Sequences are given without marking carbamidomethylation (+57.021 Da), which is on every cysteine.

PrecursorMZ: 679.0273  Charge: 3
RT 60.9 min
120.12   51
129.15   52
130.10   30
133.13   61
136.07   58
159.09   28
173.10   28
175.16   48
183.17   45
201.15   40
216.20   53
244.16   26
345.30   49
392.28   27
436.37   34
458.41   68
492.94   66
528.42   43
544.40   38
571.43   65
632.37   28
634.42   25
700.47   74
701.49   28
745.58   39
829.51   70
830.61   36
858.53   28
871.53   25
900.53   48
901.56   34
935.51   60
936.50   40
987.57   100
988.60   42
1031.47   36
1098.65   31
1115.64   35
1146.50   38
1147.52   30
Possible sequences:
* KSSQIFEDLSAEEIIAVR | 99%
Modified residues: none
Monoisotopic mass: 2034.0633 Da
Intensity explained: 53%
Protein: Amine oxidase (A0A913XCM1)
Location: 85-102
Taxon: Exaiptasia diaphana
Observed mass: 2034.060 Da
Identified fragments: y1 (175.16), y3 (345.30), y3++ (173.10), y4 (458.41), y5 (571.43), y6 (700.47), y7 (829.51), y8 (900.53), y9 (987.57), b2 (216.20), b5 (544.40), b8 (935.51), imm(F) (120.12), y6 M+1 (701.49), y7 M+1 (830.61), y8 M+1 (901.56), b8 M+1 (936.50), y9 M+1 (988.60)

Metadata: The biological source of the sample is Exaiptasia diaphana. The peptides come from proteins digested with trypsin. Measured on Orbitrap Fusion Lumos (HCD). Expect fragment mass errors of up to 0.5 m/z.